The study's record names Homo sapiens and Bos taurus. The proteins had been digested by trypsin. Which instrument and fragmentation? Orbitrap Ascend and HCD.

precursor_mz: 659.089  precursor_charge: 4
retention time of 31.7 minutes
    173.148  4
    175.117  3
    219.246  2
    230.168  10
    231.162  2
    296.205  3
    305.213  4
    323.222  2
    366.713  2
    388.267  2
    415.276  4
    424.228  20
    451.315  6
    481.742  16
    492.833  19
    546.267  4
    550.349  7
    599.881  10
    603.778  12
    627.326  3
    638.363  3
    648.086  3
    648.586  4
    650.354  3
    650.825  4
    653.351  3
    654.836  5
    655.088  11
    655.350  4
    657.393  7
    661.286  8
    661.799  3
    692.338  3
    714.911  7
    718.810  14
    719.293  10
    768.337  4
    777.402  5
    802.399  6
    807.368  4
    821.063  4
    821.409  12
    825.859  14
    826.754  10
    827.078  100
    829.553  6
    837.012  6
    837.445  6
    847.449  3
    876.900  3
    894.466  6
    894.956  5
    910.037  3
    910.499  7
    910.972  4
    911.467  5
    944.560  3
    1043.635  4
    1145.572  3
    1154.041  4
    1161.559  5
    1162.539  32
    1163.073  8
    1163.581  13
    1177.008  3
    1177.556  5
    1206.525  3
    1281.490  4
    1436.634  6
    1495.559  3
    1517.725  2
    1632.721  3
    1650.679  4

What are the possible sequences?
(tmtpro)-RAAEDDEDNDVDTK(tmtpro)K(tmtpro) 0.90

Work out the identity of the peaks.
{"451.315": "y_1", "492.833": "y_3²⁺", "550.349": "y_4²⁺", "599.881": "y_5²⁺", "657.393": "y_6²⁺", "231.162": "b_1²⁺", "366.713": "b_4²⁺", "847.449": "b_5", "424.228": "b_5²⁺", "481.742": "b_6²⁺", "546.267": "b_7²⁺", "1206.525": "b_8", "603.778": "b_8²⁺", "654.836": "prec-NH3⁴⁺", "305.213": "tag ion", "655.088": "prec-NH3⁴⁺ iso1"}

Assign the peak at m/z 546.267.
The signal at m/z 546.267 is annotated b_7²⁺: the first 7 residues (RAAEDDE), charge 2+.

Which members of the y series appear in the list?
y1, y3, y4, y5 and y6.

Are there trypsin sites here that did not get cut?
Yes; the enzyme missed 2, after R1 and K14.

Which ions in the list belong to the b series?
b1, b4, b5, b6, b7 and b8.